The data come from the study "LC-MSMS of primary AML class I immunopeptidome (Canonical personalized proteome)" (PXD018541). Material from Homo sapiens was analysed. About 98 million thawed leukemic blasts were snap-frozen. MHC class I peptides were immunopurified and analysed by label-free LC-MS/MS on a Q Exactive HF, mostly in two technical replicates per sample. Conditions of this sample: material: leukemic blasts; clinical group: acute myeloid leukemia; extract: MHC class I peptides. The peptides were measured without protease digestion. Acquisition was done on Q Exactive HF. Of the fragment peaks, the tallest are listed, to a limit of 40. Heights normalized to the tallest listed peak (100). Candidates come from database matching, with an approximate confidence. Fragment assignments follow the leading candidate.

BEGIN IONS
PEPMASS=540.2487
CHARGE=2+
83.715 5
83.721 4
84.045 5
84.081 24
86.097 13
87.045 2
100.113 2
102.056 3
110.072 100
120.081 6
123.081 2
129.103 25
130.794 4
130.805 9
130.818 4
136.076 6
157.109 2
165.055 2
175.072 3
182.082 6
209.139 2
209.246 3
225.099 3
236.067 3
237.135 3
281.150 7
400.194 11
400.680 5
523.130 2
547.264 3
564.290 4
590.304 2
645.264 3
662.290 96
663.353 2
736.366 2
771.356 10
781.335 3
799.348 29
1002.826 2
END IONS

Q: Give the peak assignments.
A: [(182.082, "y1+"), (281.150, "y2+"), (400.194, "b4+"), (547.264, "b5+"), (662.290, "b6+"), (799.348, "b7+"), (645.264, "b6-NH3+"), (781.335, "b7-H2O+"), (771.356, "a7+"), (209.139, "internal HV-CO"), (237.135, "internal HV"), (110.072, "imm. H"), (120.081, "imm. F"), (136.076, "imm. Y")]

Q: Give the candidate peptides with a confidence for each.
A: RGADFDHVY
Match probability: 0.99
Alternatives: nothing close

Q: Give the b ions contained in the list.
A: b4, b5, b6 and b7.